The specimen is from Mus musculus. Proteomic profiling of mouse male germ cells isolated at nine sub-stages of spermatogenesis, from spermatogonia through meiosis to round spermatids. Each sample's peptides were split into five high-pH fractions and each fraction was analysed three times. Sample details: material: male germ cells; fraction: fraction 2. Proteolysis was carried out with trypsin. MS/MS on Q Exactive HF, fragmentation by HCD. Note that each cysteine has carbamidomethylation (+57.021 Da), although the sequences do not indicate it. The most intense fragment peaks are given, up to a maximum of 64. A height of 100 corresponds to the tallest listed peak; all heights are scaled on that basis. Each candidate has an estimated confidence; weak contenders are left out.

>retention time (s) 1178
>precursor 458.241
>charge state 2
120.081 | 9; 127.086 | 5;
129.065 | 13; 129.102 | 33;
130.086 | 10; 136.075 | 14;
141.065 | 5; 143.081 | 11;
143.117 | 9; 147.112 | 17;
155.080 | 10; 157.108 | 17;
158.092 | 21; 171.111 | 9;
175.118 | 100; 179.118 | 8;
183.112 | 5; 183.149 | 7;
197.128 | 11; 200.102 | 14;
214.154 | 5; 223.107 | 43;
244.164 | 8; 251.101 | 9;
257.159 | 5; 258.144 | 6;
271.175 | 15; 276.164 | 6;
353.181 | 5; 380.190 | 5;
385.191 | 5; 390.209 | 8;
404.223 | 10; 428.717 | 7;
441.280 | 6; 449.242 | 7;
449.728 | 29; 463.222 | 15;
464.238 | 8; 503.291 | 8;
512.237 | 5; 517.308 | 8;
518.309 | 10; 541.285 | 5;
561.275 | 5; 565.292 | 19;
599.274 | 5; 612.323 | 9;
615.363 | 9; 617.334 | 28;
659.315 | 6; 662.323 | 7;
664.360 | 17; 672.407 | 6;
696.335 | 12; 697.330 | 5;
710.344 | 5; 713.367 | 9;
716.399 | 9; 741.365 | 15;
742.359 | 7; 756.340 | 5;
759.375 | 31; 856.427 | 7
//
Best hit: RPTWAER
Estimated confidence: 99%
Other candidates: none found
Formula: C40H62N14O11
Matched intensity: 32%
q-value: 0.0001
Measured neutral mass: 914.467 Da
Order not fixed by the main ion series: none
Peak labels:
* 175.118 = y1
* 759.375 = y6
* 449.728 = precursor-17(2+)
* 158.092 = y1-17
* 157.108 = y1-18
* 741.365 = b6
* 713.367 = a6
* 612.323 = b5
* 662.323 = y5
* 380.190 = y6(2+)
* 541.285 = b4
* 561.275 = y4